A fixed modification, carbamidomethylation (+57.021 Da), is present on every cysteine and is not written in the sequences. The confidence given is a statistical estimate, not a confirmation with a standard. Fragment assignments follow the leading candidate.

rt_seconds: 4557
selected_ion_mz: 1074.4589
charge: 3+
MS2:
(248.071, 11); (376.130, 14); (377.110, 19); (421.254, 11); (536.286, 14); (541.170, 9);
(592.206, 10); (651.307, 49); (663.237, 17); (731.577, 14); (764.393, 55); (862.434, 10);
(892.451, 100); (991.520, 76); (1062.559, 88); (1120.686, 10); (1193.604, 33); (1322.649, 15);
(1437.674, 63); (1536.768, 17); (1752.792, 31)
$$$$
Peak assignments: y3 +VFR 421.25; y4 +D 536.29; y5 +D 651.31; y6 +L 764.39; y7 +Q 892.45; y8 +V 991.52; y9 +A 1062.56; y10 +M 1193.60; y11 +E 1322.65; y12 +D 1437.67; y15 +SEV 1752.79; b3 +SEC 377.11; b5 +SQ 592.21; b6 +A 663.24; int. CS 248.07; int. CSQ 376.13
Leading candidate: SECSQASCTESK(gg)SEVDEMAVQLDDVFR
ID confidence: 99%
Other possibilities: nothing close
Modifications: a diglycine remnant of ubiquitin on K12 | Chemical formula: C128H205N37O54S3 | Backbone bonds with an ion: 14 of 26 | Source protein: MORC family CW-type zinc finger protein 3 (Morc3, F7BJB9) | Residues: 798-824

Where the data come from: Species sampled: Mus musculus. The sample: material: macrophages; treatment: interleukin-4; extract: K-ε-GG ubiquitin remnant peptide enrichment. Enzyme: trypsin. Recorded with HCD fragmentation (instrument: Q Exactive).